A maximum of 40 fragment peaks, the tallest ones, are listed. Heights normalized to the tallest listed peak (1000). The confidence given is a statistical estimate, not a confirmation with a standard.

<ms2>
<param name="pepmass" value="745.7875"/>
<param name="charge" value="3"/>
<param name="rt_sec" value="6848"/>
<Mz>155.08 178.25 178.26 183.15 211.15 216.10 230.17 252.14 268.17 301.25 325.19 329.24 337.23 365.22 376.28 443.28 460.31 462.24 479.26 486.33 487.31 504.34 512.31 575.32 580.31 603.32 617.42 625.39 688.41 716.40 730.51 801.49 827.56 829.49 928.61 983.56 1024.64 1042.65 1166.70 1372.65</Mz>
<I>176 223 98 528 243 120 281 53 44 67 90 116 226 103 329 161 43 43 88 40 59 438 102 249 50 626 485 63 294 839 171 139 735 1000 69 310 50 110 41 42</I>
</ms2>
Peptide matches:
* [TMT6plex]-VNC[Carbamidomethyl]ILPGPINTPLLQK[TMT6plex] (99%)
Chemical formula: C96[13C]8H177N23[15N]2O26S; Monoisotopic mass: 2234.3226 Da; Share of listed intensity explained: 90%; Backbone bonds with an ion: 13 of 15; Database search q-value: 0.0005; Protein's organism: Desulfitobacterium hafniense
Assignments:
- PG internal, 155.08
- LP-CO internal, 183.15
- LP internal, 211.15
- NT internal, 216.10
- whole tag, 230.17
- PGP internal, 252.14
- LPG internal, 268.17
- a_1, 301.25
- PIN internal, 325.19
- b_1, 329.24
- LPGP internal, 365.22
- y_1, 376.28
- b_2, 443.28
- PGPIN internal, 479.26
- y_2-H2O, 486.33
- y_2-NH3, 487.31
- y_2, 504.34
- a_3, 575.32
- PGPINT internal, 580.31
- b_3, 603.32
- y_3, 617.42
- a_4, 688.41
- b_4, 716.40
- y_4, 730.51
- a_5, 801.49
- y_5, 827.56
- b_5, 829.49
- y_6, 928.61
- b_7, 983.56
- y_7-H2O, 1024.64
- y_7, 1042.65

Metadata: The sample was prepared from Desulfitobacterium hafniense DCB-2. Sample details: strain: DCB-2; material: cells; extract: OFF-Gel peptide fraction; fraction: 12. Digestion enzyme: trypsin. Note that the data were acquired on Orbitrap Fusion Lumos with HCD fragmentation.